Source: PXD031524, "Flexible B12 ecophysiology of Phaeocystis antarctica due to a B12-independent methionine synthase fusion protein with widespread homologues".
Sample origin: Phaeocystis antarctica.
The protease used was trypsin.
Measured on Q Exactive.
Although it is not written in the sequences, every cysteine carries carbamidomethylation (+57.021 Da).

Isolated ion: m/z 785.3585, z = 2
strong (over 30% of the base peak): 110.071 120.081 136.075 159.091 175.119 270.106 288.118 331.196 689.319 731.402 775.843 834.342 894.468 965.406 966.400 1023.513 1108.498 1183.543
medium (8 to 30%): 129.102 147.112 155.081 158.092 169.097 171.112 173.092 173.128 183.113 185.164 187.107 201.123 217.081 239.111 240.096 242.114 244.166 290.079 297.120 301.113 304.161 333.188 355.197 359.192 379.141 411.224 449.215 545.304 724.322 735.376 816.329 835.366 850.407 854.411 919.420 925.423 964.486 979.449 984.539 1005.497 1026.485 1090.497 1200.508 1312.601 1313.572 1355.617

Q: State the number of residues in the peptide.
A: Residue count: 13.

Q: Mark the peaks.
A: 175.119 -> y1, 545.304 -> y4, 731.402 -> y6, 894.468 -> y7, 1023.513 -> y8, 1183.543 -> y9, 173.092 -> b2, 288.118 -> b3, 158.092 -> y1-NH3, 1005.497 -> y8-H2O, 155.081 -> b2-H2O, 270.106 -> b3-H2O, 136.075 -> imm(Y)

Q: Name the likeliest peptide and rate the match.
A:
- ATDVCEYSVEQIR [high, 90%]

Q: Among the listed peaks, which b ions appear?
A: b2 and b3.